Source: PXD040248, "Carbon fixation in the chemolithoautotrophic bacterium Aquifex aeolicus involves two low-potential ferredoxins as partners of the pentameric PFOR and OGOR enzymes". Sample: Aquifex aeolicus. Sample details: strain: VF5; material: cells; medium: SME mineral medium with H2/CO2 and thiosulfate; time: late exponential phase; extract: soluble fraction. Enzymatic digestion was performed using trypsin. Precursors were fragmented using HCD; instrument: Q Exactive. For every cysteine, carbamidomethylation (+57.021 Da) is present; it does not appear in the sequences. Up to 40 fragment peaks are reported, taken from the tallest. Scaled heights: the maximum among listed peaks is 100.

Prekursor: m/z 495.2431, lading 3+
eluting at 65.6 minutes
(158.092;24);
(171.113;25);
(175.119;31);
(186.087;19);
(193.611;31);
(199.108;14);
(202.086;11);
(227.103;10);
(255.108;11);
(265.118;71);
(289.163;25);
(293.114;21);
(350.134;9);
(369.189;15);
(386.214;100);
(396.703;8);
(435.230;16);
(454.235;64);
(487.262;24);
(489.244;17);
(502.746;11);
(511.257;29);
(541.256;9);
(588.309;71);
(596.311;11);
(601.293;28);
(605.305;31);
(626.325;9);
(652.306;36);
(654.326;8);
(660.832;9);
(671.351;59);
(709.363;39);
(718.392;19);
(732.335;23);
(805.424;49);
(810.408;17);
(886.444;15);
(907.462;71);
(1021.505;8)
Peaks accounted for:
  265.12 a2
  907.46 y8
  454.24 y8^2
  709.36 y6
  175.12 y1
  511.26 y9^2
  171.11 GL internal
  158.09 y1-17
  293.11 b2
  810.41 y7
  489.24 prec-18^3
  199.11 PT internal
  502.75 y9-17^2
  596.31 y11^2
  350.13 b3
  660.83 y12^2
  1021.51 y9
  396.70 y7-18^2
Plausible peptides:
- YEGLNPTGSFKDR: 99%
Chemical formula: C65H98N18O22
Calculated monoisotopic mass: 1482.7103 Da
Precursor mass error: -1.9 ppm
Cleavages seen: 8 of 12
Observed mass: 1482.707 Da
Order taken from the database: G8-D12